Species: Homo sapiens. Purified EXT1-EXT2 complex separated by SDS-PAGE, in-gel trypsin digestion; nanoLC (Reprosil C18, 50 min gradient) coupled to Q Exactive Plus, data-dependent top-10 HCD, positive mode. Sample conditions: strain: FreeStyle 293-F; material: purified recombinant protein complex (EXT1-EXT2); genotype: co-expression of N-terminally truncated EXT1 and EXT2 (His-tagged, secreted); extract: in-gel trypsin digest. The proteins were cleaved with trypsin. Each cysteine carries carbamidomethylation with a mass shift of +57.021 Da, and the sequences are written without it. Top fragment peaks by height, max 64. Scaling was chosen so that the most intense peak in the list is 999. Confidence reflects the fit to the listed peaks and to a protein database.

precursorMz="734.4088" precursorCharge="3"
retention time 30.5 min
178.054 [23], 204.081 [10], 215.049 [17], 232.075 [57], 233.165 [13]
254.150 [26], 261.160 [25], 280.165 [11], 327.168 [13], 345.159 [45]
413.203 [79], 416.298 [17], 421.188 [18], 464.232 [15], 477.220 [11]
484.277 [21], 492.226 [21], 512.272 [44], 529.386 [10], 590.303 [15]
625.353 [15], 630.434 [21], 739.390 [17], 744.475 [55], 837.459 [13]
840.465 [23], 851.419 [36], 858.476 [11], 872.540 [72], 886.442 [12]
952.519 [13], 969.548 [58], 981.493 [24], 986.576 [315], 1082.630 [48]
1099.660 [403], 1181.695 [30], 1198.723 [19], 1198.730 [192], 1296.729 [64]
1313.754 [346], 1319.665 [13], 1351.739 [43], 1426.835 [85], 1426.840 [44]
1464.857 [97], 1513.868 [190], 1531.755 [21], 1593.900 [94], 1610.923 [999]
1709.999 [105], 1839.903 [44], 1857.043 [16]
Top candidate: ACLFVPSIDVLNQNTLRIK [confident]
Mods: only the fixed ones
Monoisotopic mass: 2200.2038 Da
Mass error: +0.3 ppm
Matched intensity: 85%
Bonds covered: 15 of 18
Taxon: Homo sapiens
Peak identities: a2 (204.08) | b2 (232.08) | int LF-CO (233.17) | int LF (261.16) | b3 (345.16) | int PSID (413.20) | y3 (416.30) | int CLF (421.19) | a4 (464.23) | b4 (492.23) | int PSIDV (512.27) | y4 (529.39) | int PSIDVL (625.35) | y5 (630.43) | y6 (744.48) | y7 (872.54) | y8-NH3 (969.55) | y8 (986.58) | y9-NH3 (1082.63) | y9 (1099.66) | y10-NH3 (1181.70) | y10 (1198.73) | y11-NH3 (1296.73) | y11 (1313.75) | y12 (1426.84) | y13 (1513.87) | y14-NH3 (1593.90) | y14 (1610.92) | y15 (1710.00)